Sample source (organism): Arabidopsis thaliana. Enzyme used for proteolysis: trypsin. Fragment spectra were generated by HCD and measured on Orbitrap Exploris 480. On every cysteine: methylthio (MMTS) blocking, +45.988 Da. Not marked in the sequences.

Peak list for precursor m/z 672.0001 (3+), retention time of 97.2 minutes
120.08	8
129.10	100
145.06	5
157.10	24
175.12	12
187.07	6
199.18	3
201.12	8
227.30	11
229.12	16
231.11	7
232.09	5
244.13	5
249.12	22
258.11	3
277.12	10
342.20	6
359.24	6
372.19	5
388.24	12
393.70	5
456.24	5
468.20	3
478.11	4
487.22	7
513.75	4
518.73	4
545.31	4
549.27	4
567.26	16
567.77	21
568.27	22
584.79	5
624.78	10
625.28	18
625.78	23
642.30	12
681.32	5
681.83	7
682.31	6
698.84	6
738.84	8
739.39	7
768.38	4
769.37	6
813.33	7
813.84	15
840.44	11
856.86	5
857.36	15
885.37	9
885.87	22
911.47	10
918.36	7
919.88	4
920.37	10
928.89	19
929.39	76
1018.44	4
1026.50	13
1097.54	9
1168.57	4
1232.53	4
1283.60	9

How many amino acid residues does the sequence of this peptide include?
Peptide length = 19 residues.

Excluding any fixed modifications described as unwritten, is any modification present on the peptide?
The answer is no.

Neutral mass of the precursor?
Multiplying (m/z − 1.00728) by 3 gives a neutral mass of 2012.978 Da.

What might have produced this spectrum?
#1 EFLDLIDAADATGHADIAR (0.99)

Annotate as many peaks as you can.
175.12 is y1, 359.24 is y3, 545.31 is y5, 739.39 is y7, 840.44 is y8, 911.47 is y9, 456.24 is y9 2+, 1026.50 is y10, 513.75 is y10 2+, 1097.54 is y11, 549.27 is y11 2+, 1168.57 is y12, 584.79 is y12 2+, 1283.60 is y13, 642.30 is y13 2+, 698.84 is y14 2+, 277.12 is b2, 372.19 is b3-H2O, 487.22 is b4-H2O, 249.12 is a2, 258.11 is internal-DAA, 342.20 is internal-LDL, 120.08 is imm. F

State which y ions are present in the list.
y1, y3, y5, y7, y8, y9, y10, y11, y12, y13 and y14.

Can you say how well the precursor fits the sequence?
Computed m/z 672.0007, giving -0.9 ppm error.